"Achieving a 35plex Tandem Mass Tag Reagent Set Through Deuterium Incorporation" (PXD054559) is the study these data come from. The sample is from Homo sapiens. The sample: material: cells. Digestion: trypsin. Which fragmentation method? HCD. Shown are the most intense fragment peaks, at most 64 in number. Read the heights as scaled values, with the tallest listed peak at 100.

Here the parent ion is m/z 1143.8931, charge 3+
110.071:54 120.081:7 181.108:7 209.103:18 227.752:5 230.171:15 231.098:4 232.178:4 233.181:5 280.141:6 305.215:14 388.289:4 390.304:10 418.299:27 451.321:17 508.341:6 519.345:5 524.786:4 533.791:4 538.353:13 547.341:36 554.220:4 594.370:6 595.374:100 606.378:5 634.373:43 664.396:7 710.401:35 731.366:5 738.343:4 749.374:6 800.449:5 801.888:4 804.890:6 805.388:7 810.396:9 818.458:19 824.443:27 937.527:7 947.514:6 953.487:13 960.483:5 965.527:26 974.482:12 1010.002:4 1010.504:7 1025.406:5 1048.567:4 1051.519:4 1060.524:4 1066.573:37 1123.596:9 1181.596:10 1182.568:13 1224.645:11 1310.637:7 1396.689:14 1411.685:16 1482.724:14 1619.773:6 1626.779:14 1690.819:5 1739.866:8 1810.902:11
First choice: (tmtpro)-LESPSFTGTGDTEIAHATEDLENN(deam)GSK(tmtpro) (prob. 99%)
Mods: a TMTpro tag on the N-terminus, deamidation on N24 and a TMTpro tag on K27
Molecular formula: C133[13C]14H231N33[15N]4O56
Monoisotopic mass: 3428.6716 Da
Error: -4.1 ppm
Explained intensity: 89%
Cleavages seen: 23 of 26
Protein match: RNA cytosine C(5)-methyltransferase NSUN2 (NSUN2, Q08J23)
Protein positions: 471-497
Organism: Homo sapiens
Observed mass: 3428.657 Da
What each peak is:
595.374 y3
110.071 H immonium
634.373 b3
1066.573 b7
547.341 b2
710.401 y4
824.443 y5
418.299 b1
965.527 b6
818.458 b5
209.103 int(AH)
451.321 y1
1411.685 y10
1396.689 b11
1482.724 y11
1626.779 b13
305.215 cleaved tag
953.487 y6
538.353 y2
1182.568 b20++
974.482 b16++
1224.645 b9
1810.902 b15
1181.596 y8
390.304 a1
1123.596 b8
810.396 y12++
1739.866 b14
937.527 a6
1010.504 b17++ isotope
181.108 int(AH-CO)
120.081 F immonium
1310.637 y9
1619.773 y12
947.514 b6-H2O
280.141 int(AHA)
606.378 a3
519.345 a2
800.449 b5-H2O
1690.819 y13
1051.519 b18-H2O++
533.791 y7++
524.786 y7-H2O++
1048.567 b7-H2O
231.098 int(TE)
1010.002 b17++
801.888 y12-NH3++
1060.524 b18++